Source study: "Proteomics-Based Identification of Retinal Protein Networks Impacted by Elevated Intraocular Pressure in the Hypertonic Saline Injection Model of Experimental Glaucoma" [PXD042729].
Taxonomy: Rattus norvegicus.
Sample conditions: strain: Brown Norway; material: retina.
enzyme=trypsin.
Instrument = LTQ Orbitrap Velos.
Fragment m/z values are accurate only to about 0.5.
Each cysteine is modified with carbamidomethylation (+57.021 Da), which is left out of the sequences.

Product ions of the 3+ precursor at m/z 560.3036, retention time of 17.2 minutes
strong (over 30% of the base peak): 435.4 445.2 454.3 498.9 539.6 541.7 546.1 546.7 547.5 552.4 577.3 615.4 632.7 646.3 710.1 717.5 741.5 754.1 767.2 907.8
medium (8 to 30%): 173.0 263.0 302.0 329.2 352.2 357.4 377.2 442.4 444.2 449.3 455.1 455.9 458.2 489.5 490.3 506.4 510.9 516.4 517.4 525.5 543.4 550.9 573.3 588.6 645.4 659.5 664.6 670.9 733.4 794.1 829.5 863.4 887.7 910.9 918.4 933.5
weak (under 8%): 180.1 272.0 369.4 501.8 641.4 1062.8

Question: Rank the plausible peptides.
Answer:
#1 GRYEASQDLLGSVRK - high

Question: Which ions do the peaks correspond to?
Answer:
ion	m/z
y4	489.5
y5 +G	546.7
y6 +L	659.5
y8 +DL	887.7
y12 3+	435.4
y13 2+ +Y	733.4
y14 3+ +R	541.7
b3 +GRY	377.2
b4 +E	506.4
b5 +A	577.3
b6 +S	664.6
b8 2+ +QD	454.3
b9 2+ +L	510.9
b14 2+	767.2
y6-H2O	641.4
b9-H2O 2+	501.8